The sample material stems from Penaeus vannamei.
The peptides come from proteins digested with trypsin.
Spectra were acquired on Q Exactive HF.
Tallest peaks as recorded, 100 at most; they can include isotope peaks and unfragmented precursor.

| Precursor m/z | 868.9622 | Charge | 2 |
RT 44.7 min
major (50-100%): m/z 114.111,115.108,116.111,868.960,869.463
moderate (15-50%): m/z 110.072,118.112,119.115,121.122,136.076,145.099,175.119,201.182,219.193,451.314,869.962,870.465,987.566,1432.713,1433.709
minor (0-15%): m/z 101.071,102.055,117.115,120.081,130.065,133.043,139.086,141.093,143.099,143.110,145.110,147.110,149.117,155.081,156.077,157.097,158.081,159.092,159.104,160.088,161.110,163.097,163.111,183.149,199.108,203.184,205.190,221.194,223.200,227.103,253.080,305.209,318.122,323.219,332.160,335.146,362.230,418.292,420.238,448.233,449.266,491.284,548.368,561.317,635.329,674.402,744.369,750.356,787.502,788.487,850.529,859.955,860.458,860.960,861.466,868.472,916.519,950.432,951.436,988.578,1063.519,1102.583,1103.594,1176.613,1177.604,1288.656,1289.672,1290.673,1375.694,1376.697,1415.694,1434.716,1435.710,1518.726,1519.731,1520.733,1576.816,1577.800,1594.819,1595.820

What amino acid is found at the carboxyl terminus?
Arginine, R.

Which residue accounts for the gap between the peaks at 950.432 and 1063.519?
Gap 113.087: leucine or isoleucine (L/I), residue mass 113.084.

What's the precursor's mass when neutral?
With 1.00728 as the proton mass, (m/z − 1.00728) × 2 = 1735.910 Da.

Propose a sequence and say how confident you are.
[iTRAQ8plex]-GSGEDAEILLIC[Carbamidomethyl]R
Match confidence: almost certain
Alternative assignments: n/a

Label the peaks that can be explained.
102.055 is immonium E; 114.111 is tag reporter; 115.108 is tag reporter; 116.111 is tag reporter; 117.115 is tag reporter; 118.112 is tag reporter; 119.115 is tag reporter; 121.122 is tag reporter; 133.043 is immonium C(cam); 175.119 is y1; 318.122 is y2-17; 335.146 is y2; 362.230 is b1; 448.233 is y3; 449.266 is b2; 561.317 is y4; 635.329 is b4; 674.402 is y5; 750.356 is b5; 859.955 is p-18(2+); 860.458 is p-18(2+) iso1; 860.960 is p-18(2+) iso2; 861.466 is p-18(2+) iso3; 868.960 is p(2+); 869.463 is p(2+) iso1; 869.962 is p(2+) iso2; 870.465 is p(2+) iso3; 916.519 is y7; 950.432 is b7; 951.436 is b7 iso1; 987.566 is y8; 988.578 is y8 iso1; 1063.519 is b8; 1102.583 is y9; 1103.594 is y9 iso1; 1176.613 is b9; 1288.656 is y11; 1289.672 is b10; 1290.673 is b10 iso1; 1375.694 is y12; 1376.697 is y12 iso1

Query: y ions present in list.
y1, y2, y3, y4, y5, y7, y8, y9, y11 and y12.

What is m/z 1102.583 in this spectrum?
The m/z 1102.583 peak is y9, meaning the last 9 residues (DAEILLICR), charge 1+.